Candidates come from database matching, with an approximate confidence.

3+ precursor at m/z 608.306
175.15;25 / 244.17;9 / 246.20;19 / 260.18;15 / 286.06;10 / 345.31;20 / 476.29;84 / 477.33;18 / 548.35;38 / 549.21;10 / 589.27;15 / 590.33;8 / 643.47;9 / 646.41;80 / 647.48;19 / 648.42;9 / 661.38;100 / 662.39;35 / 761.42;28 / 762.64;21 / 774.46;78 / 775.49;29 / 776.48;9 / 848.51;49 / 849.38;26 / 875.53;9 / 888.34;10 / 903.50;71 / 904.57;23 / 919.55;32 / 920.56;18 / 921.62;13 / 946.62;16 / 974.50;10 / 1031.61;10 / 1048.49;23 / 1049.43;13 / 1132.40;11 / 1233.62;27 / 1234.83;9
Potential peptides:
1. RFDEILEASDGIMVAR isolated at M+1 | 85%
2. anything else | 15%
Matched intensity: 85% | Source protein: Pyruvate kinase PKM (PKM, P14618) | Protein positions: 279-294 | Organism: Homo sapiens | Observed mass: 1821.896 Da (M+1 peak) | Stretches of unproven order: R1-E4
Fragment annotation: y_1 (175.15), y_2 (246.20), y_3 (345.31), y_4 (476.29), y_4 M+1 (477.33), b_4 (548.35), b_4 M+1 (549.21), y_5 or b_10^2 (589.27), y_6 (646.41), y_6 M+1 (647.48), b_5 (661.38), b_5 M+1 (662.39), y_7 (761.42), b_6 (774.46), b_6 M+1 (775.49), y_8 (848.51), y_8 M+1 (849.38), a_7 (875.53), b_7 (903.50), b_7 M+1 (904.57), y_9 (919.55), y_9 M+1 (920.56), b_8 (974.50), y_10 (1048.49), y_10 M+1 (1049.43), b_11 (1233.62)

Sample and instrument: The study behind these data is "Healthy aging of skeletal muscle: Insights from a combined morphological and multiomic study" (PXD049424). Sample source (organism): Homo sapiens. Sample conditions: material: skeletal muscle biopsy; clinical group: healthy (no neuromuscular disorder); extract: whole tissue protein lysate, tryptic digest. Proteins were cut into peptides with trypsin. Instrument: Orbitrap Fusion Lumos (fragmentation by HCD). Expect fragment mass errors of up to 0.5 m/z.